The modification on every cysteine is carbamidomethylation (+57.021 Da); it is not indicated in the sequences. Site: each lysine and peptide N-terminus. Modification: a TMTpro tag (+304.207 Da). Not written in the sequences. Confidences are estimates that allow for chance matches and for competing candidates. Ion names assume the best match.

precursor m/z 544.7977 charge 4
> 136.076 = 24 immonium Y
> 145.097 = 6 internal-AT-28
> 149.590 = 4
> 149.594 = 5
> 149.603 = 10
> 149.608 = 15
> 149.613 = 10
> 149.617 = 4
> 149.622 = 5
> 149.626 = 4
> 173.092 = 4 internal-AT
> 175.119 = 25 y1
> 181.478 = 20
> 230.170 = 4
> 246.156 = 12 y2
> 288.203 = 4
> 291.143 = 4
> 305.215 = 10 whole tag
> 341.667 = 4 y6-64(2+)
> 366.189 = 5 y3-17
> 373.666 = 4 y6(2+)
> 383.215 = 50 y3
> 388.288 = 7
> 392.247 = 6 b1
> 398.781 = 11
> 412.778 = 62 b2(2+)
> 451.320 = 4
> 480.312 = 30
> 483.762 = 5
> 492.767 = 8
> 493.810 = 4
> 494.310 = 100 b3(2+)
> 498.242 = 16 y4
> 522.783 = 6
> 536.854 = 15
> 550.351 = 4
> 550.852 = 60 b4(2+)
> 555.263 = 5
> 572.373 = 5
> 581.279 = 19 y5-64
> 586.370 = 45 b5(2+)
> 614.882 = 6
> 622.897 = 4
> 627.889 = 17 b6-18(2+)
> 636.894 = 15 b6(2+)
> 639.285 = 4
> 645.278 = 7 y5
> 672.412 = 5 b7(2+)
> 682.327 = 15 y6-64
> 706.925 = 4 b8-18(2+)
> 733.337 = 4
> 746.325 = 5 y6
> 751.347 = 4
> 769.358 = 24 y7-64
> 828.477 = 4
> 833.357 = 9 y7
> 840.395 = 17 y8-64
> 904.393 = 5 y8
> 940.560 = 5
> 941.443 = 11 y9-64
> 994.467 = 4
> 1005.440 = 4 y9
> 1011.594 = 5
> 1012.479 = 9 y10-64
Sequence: SKYLATASTM(+15.99)DHAR
Confidence: 99%
Runners-up: -
Modified residues: oxidation on M10 | Calculated mass: 2175.1603 Da | Explained intensity: 72% | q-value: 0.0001 | Observed mass: 2175.162 Da

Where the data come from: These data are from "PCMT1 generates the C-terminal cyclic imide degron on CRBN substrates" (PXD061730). Species listed for the study: Homo sapiens and Mus musculus. Recorded for this sample: run type: fraction series; material: hippocampus; tmt channels: wild type and Crbn knockout mice (4 each); fraction: 14. Cleavage enzyme: trypsin. Instrument: Orbitrap Eclipse, HCD.